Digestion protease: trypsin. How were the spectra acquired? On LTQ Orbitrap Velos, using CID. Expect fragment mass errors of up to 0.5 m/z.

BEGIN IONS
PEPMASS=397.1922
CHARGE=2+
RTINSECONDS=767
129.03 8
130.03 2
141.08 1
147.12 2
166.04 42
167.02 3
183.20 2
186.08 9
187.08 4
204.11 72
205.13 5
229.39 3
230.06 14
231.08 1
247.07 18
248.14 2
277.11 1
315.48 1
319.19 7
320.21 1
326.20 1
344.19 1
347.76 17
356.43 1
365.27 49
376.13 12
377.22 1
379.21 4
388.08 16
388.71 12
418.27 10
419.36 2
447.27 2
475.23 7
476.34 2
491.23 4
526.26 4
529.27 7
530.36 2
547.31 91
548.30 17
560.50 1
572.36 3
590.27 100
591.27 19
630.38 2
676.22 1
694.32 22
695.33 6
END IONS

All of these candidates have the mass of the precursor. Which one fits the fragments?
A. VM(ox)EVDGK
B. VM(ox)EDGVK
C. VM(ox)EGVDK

Candidate A.

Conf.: 0.99
Interpreted peaks:
129.03  y1-H2O
147.12  y1
186.08  y2-H2O
204.11  y2
230.06  b2-NH3
247.07  b2
319.19  y3
347.76  y6++
376.13  b3
377.22  b3 isotope
388.08  parent-H2O++
418.27  y4
419.36  y4 isotope
475.23  b4
476.34  b4 isotope
529.27  y5-H2O
530.36  y5-H2O isotope
547.31  y5
548.30  y5 isotope
572.36  b5-H2O
590.27  b5
591.27  b5 isotope
694.32  y6
695.33  y6 isotope